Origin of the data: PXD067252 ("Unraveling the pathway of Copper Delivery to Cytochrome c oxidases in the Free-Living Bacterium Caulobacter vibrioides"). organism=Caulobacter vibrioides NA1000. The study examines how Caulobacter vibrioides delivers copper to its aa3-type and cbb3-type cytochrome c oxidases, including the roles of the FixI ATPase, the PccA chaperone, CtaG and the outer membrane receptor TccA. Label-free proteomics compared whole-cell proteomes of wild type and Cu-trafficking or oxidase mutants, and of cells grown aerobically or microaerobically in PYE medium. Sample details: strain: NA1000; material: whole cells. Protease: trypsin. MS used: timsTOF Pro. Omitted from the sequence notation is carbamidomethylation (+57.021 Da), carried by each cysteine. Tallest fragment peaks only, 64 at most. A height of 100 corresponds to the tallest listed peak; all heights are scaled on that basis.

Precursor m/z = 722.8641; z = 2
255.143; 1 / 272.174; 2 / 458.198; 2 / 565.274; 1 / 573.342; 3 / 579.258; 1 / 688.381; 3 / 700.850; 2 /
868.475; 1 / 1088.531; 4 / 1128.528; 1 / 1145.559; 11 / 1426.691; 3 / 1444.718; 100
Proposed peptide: WIGPSTDDEIRR, 90%
Mods: none | Molecular formula: C62H97N19O21 | Backbone bonds with an ion: 4 of 11 | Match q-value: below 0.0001 | Protein match: Ferrochelatase (hemH, B8GW40) | Taxon: Caulobacter vibrioides
Fragment matches:
- 573.342: y4
- 688.381: y5
- 1088.531: y9
- 1145.559: y10
- 1128.528: y10-NH3
- 272.174: a2
- 1444.718: parent